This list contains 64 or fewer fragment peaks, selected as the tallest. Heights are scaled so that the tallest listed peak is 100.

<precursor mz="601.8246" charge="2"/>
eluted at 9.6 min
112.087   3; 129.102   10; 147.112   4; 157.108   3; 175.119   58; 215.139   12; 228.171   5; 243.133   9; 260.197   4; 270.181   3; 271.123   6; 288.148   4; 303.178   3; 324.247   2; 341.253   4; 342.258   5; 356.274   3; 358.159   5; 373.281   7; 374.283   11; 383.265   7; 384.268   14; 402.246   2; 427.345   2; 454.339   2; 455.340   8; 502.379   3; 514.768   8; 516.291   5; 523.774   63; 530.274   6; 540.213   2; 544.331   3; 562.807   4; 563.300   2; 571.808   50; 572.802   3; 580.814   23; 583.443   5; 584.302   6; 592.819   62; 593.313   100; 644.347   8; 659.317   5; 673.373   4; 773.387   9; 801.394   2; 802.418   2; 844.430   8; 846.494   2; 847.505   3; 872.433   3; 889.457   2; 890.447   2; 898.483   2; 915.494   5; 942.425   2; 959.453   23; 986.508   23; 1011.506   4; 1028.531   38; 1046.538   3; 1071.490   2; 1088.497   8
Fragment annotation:
175.119,y1 +R
544.331,y5
673.373,y6 +E
802.418,y7 +E
915.494,y8 +I
288.148,b2 +MR
530.274,b4 +IE
659.317,b5 +E
801.394,b7 +AA
872.433,b8 +A
1028.531,b9 +R
514.768,b9++
157.108,y1-H2O
271.123,b2-NH3
1011.506,b9-NH3
592.819,p-H2O++
593.313,p-NH3++
112.087,Imm-R-NH3
Best candidate: MRIEEAAARR [almost certain, 99%]
Elemental formula: C48H87N19O15S
Bond coverage: 7 of 9
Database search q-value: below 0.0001
Protein match: methylmalonyl-CoA mutase (Amuc_1983, B2UNS8)
Protein positions: 435-444
Observed mass: 1201.635 Da
Order not fixed by the main ion series: M1-R2
Likely co-fragmented peptide: IEDAEQNVQR (2+, m/z 601.29): b2 243.133, y2 303.178, b3 358.159, y3 402.246, y4 516.291, y5 644.347, y6 773.387, y7 844.430, y8 959.453, y9 1088.497

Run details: Sample species: Akkermansia muciniphila ATCC BAA-835. Conditions of this sample: strain: MucT (ATCC BAA-835); material: cells; medium: basal medium; treatment: vehicle control; time: 12 h. The protease used was trypsin. For these measurements the instrument was Orbitrap Exploris 480 and fragmentation was done by HCD.